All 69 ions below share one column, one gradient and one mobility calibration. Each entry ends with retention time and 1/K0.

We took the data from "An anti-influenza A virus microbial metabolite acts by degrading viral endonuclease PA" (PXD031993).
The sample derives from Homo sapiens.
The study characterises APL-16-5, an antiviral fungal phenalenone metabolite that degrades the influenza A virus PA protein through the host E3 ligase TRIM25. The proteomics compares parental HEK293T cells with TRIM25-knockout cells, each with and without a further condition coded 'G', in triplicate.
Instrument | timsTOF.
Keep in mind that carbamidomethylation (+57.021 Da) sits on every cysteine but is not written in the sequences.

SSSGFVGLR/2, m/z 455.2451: 28.2 min, 1/K0 0.805
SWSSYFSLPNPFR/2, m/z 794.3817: 82.6 min, 1/K0 1.037
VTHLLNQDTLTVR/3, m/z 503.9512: 33.7 min, 1/K0 0.826
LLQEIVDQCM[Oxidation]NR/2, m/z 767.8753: 38.0 min, 1/K0 1.046
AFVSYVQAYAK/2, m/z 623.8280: 46.3 min, 1/K0 0.946
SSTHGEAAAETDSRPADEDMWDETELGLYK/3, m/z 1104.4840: 50.9 min, 1/K0 1.060
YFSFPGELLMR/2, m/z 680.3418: 79.6 min, 1/K0 0.982
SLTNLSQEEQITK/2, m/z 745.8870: 32.4 min, 1/K0 1.012
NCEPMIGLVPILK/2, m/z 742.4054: 77.2 min, 1/K0 1.031
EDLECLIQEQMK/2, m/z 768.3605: 63.2 min, 1/K0 1.053
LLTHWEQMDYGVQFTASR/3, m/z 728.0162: 58.1 min, 1/K0 0.897
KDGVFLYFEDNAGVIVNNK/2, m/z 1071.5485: 65.9 min, 1/K0 1.228
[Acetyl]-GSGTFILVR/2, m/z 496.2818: 50.7 min, 1/K0 0.846
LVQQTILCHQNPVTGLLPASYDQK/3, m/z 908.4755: 61.2 min, 1/K0 1.013
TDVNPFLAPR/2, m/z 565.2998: 44.5 min, 1/K0 0.890
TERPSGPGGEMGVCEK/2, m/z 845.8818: 13.0 min, 1/K0 1.059
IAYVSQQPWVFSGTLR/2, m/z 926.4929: 69.9 min, 1/K0 1.142
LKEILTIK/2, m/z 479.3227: 30.3 min, 1/K0 0.854
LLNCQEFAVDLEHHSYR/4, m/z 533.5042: 47.6 min, 1/K0 0.833
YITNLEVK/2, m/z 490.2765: 31.3 min, 1/K0 0.847
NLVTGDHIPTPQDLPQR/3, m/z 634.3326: 43.6 min, 1/K0 0.795
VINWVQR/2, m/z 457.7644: 31.3 min, 1/K0 0.802
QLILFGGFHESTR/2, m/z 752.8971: 56.0 min, 1/K0 1.073
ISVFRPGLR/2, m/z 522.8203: 32.2 min, 1/K0 0.885
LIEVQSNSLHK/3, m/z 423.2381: 19.2 min, 1/K0 0.775
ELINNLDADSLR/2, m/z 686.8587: 46.7 min, 1/K0 0.997
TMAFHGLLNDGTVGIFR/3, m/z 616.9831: 68.9 min, 1/K0 0.856
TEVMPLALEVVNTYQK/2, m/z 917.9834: 75.5 min, 1/K0 1.146
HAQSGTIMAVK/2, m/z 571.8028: 12.3 min, 1/K0 0.912
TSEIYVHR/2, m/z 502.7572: 10.8 min, 1/K0 0.830
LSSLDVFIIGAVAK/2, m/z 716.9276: 82.2 min, 1/K0 1.070
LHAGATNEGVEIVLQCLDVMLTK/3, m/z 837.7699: 89.3 min, 1/K0 0.942
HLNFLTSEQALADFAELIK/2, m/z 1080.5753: 87.3 min, 1/K0 1.259
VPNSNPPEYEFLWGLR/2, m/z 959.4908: 78.1 min, 1/K0 1.143
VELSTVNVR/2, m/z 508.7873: 27.8 min, 1/K0 0.860
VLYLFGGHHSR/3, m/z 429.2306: 28.0 min, 1/K0 0.765
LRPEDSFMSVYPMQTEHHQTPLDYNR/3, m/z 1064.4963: 49.9 min, 1/K0 1.072
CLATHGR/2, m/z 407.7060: 6.7 min, 1/K0 0.792
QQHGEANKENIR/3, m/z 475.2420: 6.7 min, 1/K0 0.800
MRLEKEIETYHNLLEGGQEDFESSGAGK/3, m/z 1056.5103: 55.1 min, 1/K0 1.074
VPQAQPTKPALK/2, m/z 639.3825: 11.4 min, 1/K0 0.964
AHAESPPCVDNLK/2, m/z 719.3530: 17.3 min, 1/K0 0.996
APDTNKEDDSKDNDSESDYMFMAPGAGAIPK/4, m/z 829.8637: 50.0 min, 1/K0 1.024
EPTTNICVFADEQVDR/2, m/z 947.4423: 50.1 min, 1/K0 1.135
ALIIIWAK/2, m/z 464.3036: 66.0 min, 1/K0 0.843
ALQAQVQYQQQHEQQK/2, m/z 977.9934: 12.5 min, 1/K0 1.200
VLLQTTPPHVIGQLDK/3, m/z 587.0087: 47.9 min, 1/K0 0.829
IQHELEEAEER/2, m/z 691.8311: 11.9 min, 1/K0 0.986
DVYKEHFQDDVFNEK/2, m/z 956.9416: 34.4 min, 1/K0 1.146
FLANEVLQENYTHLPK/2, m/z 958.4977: 55.4 min, 1/K0 1.262
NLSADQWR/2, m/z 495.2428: 24.0 min, 1/K0 0.825
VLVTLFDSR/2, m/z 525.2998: 57.1 min, 1/K0 0.884
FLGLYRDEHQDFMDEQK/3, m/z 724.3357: 43.8 min, 1/K0 0.946
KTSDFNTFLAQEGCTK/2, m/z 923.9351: 38.5 min, 1/K0 1.126
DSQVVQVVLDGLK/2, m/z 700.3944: 74.1 min, 1/K0 1.008
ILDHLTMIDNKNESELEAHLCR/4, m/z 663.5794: 48.4 min, 1/K0 0.944
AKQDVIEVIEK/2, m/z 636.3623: 29.4 min, 1/K0 0.975
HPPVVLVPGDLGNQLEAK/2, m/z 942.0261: 54.7 min, 1/K0 1.186
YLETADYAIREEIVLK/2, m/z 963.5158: 57.1 min, 1/K0 1.260
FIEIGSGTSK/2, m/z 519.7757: 28.6 min, 1/K0 0.850
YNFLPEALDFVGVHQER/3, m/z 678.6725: 78.3 min, 1/K0 0.951
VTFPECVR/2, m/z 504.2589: 31.6 min, 1/K0 0.832
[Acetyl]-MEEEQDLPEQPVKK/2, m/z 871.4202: 32.9 min, 1/K0 1.121
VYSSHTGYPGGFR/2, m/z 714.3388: 19.6 min, 1/K0 1.003
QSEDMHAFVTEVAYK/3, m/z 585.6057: 44.3 min, 1/K0 0.835
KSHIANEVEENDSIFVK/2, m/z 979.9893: 29.9 min, 1/K0 1.164
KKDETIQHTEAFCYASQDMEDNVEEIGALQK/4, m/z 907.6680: 54.3 min, 1/K0 0.965
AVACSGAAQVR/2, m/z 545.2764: 8.7 min, 1/K0 0.877
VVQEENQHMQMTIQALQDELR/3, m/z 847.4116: 63.0 min, 1/K0 0.968